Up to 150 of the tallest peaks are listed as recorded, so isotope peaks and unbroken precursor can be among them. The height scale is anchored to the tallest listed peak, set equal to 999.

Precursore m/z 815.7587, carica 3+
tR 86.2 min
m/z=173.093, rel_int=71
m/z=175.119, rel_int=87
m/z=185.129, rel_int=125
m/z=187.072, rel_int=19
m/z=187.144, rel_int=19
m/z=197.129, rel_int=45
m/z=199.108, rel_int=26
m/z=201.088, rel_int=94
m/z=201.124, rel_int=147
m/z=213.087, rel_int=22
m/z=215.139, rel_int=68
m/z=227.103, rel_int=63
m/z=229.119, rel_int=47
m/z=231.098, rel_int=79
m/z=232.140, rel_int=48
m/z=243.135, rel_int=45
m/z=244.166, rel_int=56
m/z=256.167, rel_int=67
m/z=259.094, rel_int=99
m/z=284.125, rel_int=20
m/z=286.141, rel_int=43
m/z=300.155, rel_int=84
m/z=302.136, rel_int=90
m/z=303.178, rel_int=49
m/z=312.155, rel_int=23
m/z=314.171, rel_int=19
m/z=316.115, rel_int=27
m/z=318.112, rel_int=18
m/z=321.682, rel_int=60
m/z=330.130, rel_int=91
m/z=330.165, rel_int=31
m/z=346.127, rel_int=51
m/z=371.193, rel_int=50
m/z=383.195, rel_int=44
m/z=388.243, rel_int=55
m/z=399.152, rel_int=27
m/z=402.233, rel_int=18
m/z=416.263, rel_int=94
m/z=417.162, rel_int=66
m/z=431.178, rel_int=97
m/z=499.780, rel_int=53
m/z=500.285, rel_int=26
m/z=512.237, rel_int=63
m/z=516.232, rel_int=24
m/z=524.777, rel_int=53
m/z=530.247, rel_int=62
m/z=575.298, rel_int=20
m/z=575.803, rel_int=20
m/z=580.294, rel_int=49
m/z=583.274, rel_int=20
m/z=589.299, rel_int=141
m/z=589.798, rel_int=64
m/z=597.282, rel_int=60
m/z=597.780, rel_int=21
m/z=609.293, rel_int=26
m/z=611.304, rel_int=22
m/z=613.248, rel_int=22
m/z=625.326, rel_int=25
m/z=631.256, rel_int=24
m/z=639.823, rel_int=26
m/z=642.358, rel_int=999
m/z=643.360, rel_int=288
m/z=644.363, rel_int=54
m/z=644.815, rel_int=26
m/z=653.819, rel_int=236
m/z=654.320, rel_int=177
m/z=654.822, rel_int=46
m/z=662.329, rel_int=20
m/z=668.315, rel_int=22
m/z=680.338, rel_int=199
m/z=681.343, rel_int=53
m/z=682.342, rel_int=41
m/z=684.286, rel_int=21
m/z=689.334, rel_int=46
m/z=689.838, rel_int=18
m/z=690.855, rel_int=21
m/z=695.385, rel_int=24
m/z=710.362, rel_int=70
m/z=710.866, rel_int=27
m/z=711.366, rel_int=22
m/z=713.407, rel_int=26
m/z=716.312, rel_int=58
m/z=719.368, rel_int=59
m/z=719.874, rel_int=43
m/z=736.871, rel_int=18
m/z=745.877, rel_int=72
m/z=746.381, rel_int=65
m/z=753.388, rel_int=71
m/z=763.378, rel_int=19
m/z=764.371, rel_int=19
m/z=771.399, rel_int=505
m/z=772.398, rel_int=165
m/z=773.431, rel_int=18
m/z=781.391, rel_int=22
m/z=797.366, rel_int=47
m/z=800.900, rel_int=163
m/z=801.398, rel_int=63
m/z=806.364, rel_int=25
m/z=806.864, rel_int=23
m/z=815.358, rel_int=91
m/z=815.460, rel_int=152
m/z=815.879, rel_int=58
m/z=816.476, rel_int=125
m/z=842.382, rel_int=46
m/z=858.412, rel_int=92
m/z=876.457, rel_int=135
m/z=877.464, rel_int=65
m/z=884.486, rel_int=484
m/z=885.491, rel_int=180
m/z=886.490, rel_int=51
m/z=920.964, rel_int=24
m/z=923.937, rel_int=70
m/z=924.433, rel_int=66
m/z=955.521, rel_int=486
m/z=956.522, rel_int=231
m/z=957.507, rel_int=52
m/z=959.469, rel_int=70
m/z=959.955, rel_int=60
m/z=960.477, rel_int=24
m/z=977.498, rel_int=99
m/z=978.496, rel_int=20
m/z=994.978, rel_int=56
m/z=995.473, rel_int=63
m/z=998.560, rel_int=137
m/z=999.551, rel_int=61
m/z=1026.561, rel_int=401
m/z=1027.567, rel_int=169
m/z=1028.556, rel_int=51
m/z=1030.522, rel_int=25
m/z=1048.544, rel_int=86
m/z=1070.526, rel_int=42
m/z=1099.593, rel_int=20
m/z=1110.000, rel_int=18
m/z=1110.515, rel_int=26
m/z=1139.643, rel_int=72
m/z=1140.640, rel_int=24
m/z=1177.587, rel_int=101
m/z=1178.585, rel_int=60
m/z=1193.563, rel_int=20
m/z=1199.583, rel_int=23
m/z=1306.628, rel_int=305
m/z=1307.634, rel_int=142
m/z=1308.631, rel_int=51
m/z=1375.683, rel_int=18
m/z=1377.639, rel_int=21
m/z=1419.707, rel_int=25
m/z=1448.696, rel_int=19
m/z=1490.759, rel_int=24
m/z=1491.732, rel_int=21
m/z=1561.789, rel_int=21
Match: LTEAHQPVTAEEIAALEPELAGR
Confidence in the match: confident
Chemical formula: C106H173N29O37
Error: -0.2 ppm
Intensity explained: 72%
Source protein: Glycine oxidase (Pden_0041, A1AY14)
Protein positions: 103-125
Observed mass: 2444.254 Da
Residues whose order the peaks leave open: L1-T2, E3-Q6, P7-V8, P18-E19
Ion assignments: 173.093 internal TA, 175.119 y1+, 185.129 internal IA, 187.144 a2+, 197.129 b2-H2O+, 199.108 internal EP-CO, 201.088 internal EA, 201.124 internal VT, 213.087 internal TE-H2O, 215.139 b2+, 227.103 internal EP, 231.098 internal TE, 232.140 y2+, 243.135 internal EI, 256.167 internal IAA, 259.094 internal EE, 284.125 internal TEA-H2O, 302.136 internal TEA, 303.178 y3+, 314.171 internal EIA, 321.682 y6++, 330.130 internal AEE, 371.193 internal ELAG, 416.263 y4+, 431.178 internal TAEE, 524.777 b10++, 580.294 b11-H2O++, 589.299 b11++, 589.798 b11++ iso1, 625.326 y6-NH3+, 642.358 y6+, 643.360 y6+ iso1, 644.363 y6+ iso2, 644.815 b12-H2O++, 653.819 b12++, 654.320 b12++ iso1, 654.822 b12++ iso2, 662.329 b6-H2O+, 680.338 b6+, 681.343 b6+ iso1, 682.342 b6+ iso2, 690.855 y13-NH3++, 710.362 b13++, 710.866 b13++ iso1, 711.366 b13++ iso2, 736.871 b14-H2O++, 745.877 b14++, 746.381 b14++ iso1, 753.388 y7-H2O+, 771.399 y7+, 772.398 y7+ iso1, 781.391 b15++, 876.457 b8+, 877.464 b8+ iso1, 884.486 y8+, 885.491 y8+ iso1, 886.490 y8+ iso2, 955.521 y9+, 956.522 y9+ iso1, 977.498 b9+, 978.496 b9+ iso1, 1026.561 y10+, 1027.567 y10+ iso1, 1048.544 b10+, 1139.643 y11+, 1140.640 y11+ iso1, 1177.587 b11+, 1178.585 b11+ iso1, 1306.628 b12+, 1307.634 b12+ iso1, 1308.631 b12+ iso2, 1419.707 b13+, 1490.759 b14+, 1561.789 b15+

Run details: Biological source: Paracoccus denitrificans PD1222. Sample conditions: strain: PD1222; material: cells; time: mid-exponential phase; extract: SDS lysate, tryptic peptides (SP3). The protein sample was treated with trypsin for digestion. Which instrument? Q Exactive.